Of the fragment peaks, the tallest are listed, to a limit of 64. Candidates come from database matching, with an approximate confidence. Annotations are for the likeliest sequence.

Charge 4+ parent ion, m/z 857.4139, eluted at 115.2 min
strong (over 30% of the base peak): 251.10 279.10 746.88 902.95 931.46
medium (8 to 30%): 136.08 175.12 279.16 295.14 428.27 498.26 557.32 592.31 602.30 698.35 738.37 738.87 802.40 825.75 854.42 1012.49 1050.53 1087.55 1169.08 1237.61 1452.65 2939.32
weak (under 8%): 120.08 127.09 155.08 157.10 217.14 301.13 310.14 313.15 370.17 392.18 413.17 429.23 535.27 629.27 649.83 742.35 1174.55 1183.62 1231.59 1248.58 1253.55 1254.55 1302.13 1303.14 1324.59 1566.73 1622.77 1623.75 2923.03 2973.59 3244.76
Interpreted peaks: 175.12 = y1 | 428.27 = y3 | 557.32 = y4 | 279.16 = y4(2+) | 1183.62 = y10 | 592.31 = y10(2+) | 649.83 = y11(2+) | 698.35 = y12(2+) | 746.88 = y13(2+) | 498.26 = y13(3+) | 854.42 = y15(2+) | 902.95 = y16(2+) | 602.30 = y16(3+) | 931.46 = y17(2+) | 1087.55 = y20(2+) | 1169.08 = y21(2+) | 1237.61 = y22(2+) | 1302.13 = y23(2+) | 1012.49 = y27(3+) | 279.10 = b2 | 392.18 = b3 | 1253.55 = b10 | 1324.59 = b11 | 1452.65 = b12 | 738.37 = y13-17(2+) | 802.40 = y14-17(2+) | 251.10 = a2 | 127.09 = int(GP-28) | 155.08 = int(GP) | 295.14 = int(PSQ-18) | 301.13 = int(HY) | 310.14 = int(PPD) | 313.15 = int(PSQ) | 370.17 = int(GPSQ) | 120.08 = F immonium | 136.08 = Y immonium | 738.87 = y13-17(2+) 13C | 1254.55 = b10 13C
Best hit: DYLGDFIEHYAQLGPSQPPDLAQAQDEPRR [very strong, 99%]
Modifications: none
Calculated mass: 3425.6276 Da
Precursor error: -0.3 ppm
Share of listed intensity explained: 85%
Bond coverage: 18 of 29
Protein: Transcriptional activator protein Pur-alpha (PURA, Q00577)
Location: 112-141
Taxon: Homo sapiens
Order taken from the database: D1-Y2, G4-I7, S16-Q17, L21-D26, P28-R29

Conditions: The sample was obtained from Homo sapiens. Recorded for this sample: strain: MDA-MB-231; material: cell lysate; extract: RNA pull-down with biotinylated antisense probe, on-bead tryptic digest. The proteins were cleaved with trypsin. The mass spectrometer used was Orbitrap Exploris 480, with HCD as the fragmentation method.